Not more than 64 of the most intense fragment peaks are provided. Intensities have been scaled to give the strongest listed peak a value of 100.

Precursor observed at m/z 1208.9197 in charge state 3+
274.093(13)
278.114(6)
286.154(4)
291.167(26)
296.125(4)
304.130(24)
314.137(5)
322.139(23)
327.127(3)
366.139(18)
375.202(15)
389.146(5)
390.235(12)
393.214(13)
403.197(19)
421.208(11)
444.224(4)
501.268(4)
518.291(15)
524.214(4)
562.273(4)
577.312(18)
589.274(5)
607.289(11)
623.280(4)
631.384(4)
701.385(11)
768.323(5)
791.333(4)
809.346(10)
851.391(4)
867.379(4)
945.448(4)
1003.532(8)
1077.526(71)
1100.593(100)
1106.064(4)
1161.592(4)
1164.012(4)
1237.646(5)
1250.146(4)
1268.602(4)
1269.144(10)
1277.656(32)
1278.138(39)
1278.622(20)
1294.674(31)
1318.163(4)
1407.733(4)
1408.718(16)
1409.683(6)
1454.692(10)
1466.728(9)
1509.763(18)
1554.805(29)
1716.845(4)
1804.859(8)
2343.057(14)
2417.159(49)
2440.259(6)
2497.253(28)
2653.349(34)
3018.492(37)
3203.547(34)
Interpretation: YGTVWSDYVGGTQGDLEEIFLH[Carbamidomethyl]PGESVIQVSGK
Certainty: 75%
Observed mass: 3623.737 Da
What each peak is: 286.15: int(VW), 291.17: y3+, 304.13: b3-H2O+, 322.14: b3+, 389.15: int(WSD), 390.24: y4+, 393.21: a4+, 403.20: b4-H2O+, 421.21: b4+, 444.22: int(GTVW), 501.27: y5-NH3+, 518.29: y5+, 589.27: b5-H2O+, 607.29: b5+, 631.38: y6+, 791.33: b7-H2O+, 809.35: b7+, 1003.53: y10+, 1100.59: y11+, 1106.06: y20++, 1161.59: y21-NH3++, 1269.14: y24-NH3++, 1277.66: y24++, 1294.67: y12+, 1318.16: y25-H2O++, 1407.73: y13+, 1408.72: y26++, 1509.76: y28++, 1554.81: y14+, 2440.26: y22+, 2497.25: y23+, 2653.35: y25+, 3018.49: y28+

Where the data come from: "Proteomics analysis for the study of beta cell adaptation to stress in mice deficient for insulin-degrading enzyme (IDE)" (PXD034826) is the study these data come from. Sample source (organism): Mus musculus. The sample: strain: NOD; material: pancreatic islets. Digestion was done with trypsin. Tandem mass spectra were obtained on timsTOF. The software merged each recognised isotope cluster into one peak at charge 1.